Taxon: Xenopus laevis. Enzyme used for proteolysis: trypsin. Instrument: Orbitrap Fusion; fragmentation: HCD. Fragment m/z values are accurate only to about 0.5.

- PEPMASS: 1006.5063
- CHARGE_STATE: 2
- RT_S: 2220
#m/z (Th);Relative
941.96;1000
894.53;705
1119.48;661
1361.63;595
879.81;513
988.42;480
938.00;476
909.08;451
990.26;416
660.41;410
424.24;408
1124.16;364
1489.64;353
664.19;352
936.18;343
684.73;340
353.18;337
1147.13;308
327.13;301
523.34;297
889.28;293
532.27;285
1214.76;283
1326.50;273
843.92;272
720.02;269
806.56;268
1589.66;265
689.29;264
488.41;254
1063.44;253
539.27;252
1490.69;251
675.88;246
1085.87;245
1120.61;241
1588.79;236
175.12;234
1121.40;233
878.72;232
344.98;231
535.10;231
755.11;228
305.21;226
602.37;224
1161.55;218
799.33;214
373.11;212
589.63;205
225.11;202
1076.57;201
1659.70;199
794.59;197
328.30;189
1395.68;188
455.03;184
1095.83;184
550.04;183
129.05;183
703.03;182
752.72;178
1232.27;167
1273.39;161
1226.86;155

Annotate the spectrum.
y(1) +R = 175.12; y(4) +QTK = 532.27; y(12) = 1489.64; y(13) +V = 1588.79; y(14) +A = 1659.70; y(16)(2+) +SQ = 938.00; b(2) +HS = 225.11; b(3) +Q = 353.18; b(4) +A = 424.24; b(5) +V = 523.34; y(10)-17 = 1214.76; b(8) or y(15)(2+) = 894.53; y(12)+i = 1490.69; y(13)+i = 1589.66

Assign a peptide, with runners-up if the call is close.
HSQAVEELSEQLEQTKR - confident

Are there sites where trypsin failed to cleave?
1: after K16.

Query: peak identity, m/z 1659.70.
What appears at m/z 1659.70 is y(14), namely the last 14 residues (AVEELSEQLEQTKR), charge 1+.

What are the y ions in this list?
y1, y4, y12, y13, y14 and y16.

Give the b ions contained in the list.
b2, b3, b4 and b5.